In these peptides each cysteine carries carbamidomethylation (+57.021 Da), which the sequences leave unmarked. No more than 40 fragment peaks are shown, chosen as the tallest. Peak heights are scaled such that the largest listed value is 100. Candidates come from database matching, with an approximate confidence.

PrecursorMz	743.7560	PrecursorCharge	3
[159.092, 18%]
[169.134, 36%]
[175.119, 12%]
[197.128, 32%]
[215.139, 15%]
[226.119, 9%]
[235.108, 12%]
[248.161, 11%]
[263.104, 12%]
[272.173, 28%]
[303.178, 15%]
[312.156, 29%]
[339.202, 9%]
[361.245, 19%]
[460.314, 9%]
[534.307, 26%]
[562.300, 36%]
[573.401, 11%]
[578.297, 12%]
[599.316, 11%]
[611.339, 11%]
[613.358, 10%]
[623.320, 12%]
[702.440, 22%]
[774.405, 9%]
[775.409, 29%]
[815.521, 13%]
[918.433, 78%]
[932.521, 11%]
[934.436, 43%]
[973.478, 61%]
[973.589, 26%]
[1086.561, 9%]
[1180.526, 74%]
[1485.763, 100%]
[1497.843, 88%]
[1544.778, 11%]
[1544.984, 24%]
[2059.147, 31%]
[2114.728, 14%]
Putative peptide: GIPVDIHPQEGISALEIVLTK, 0.99
Modifications: none | Monoisotopic mass: 2228.2416 Da | Precursor mass error: +2.0 ppm | Protein: DNA gyrase subunit B (gyrB, A0A0B7GWD5) | Location: 77-97 | Order not fixed by the main ion series: G1-I2, P3-H7, P8-E10, G11-I12, S13-A14, T20-K21
Annotated peaks:
[159.092, 18%] ?
[169.134, 36%] ?
[175.119, 12%] ?
[197.128, 32%] ?
[215.139, 15%] ?
[226.119, 9%] ?
[235.108, 12%] ?
[248.161, 11%] y2
[263.104, 12%] ?
[272.173, 28%] ?
[303.178, 15%] ?
[312.156, 29%] PVD internal
[339.202, 9%] ?
[361.245, 19%] y3
[460.314, 9%] y4
[534.307, 26%] ?
[562.300, 36%] PVDIH internal
[573.401, 11%] y5
[578.297, 12%] ?
[599.316, 11%] ?
[611.339, 11%] ?
[613.358, 10%] ?
[623.320, 12%] ?
[702.440, 22%] y6
[774.405, 9%] ?
[775.409, 29%] ?
[815.521, 13%] y7
[918.433, 78%] ?
[932.521, 11%] ?
[934.436, 43%] ?
[973.478, 61%] ?
[973.589, 26%] y9
[1086.561, 9%] b10
[1180.526, 74%] ?
[1485.763, 100%] ?
[1497.843, 88%] y14
[1544.778, 11%] ?
[1544.984, 24%] ?
[2059.147, 31%] y19
[2114.728, 14%] ?

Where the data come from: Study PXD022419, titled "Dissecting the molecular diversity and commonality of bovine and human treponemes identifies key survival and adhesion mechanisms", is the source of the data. Sample conditions: organism: Treponema phagedenis; material: cell pellet. Proteins were digested with trypsin. MS used: Q Exactive.